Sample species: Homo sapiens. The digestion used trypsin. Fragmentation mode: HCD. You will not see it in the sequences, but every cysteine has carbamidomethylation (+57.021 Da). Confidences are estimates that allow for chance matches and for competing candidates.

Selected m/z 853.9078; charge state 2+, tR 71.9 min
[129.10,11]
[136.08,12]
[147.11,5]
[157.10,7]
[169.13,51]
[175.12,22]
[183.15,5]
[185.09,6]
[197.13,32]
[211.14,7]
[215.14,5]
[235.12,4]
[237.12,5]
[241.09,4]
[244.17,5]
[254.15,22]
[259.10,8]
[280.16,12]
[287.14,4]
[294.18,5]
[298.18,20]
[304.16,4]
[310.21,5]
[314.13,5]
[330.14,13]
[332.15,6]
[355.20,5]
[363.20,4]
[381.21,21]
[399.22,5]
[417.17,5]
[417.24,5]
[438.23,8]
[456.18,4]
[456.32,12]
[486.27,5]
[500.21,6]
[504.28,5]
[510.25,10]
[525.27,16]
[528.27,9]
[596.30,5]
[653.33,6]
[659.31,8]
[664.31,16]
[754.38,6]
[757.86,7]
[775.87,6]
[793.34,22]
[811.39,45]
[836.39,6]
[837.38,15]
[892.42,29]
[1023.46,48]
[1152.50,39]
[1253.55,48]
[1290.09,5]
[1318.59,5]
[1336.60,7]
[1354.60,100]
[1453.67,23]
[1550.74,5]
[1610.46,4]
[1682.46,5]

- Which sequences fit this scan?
  - (carb)-LPVTTEMVECSLER (99%)

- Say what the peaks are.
  - y1, 175.12
- y2, 304.16
- y3, 417.24
- y4, 504.28
- y5, 664.31
- y6, 793.34
- y7, 892.42
- y8, 1023.46
- y9, 1152.50
- y10, 1253.55
- y11, 1354.60
- y12, 1453.67
- y13++, 775.87
- b1, 157.10
- b2, 254.15
- y2-NH3, 287.14
- y4-H2O, 486.27
- y11-H2O, 1336.60
- a1, 129.10
- internal-PV-CO, 169.13
- internal-PV, 197.13
- internal-PVT-H2O, 280.16
- internal-PVT, 298.18
- internal-TTE-H2O, 314.13
- internal-TTE, 332.15
- internal-PVTT, 399.22
- internal-PVTTE, 528.27
- internal-PVTTEM, 659.31

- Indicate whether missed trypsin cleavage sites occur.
  Missed cleavages: none.

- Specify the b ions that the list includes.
  b1 and b2.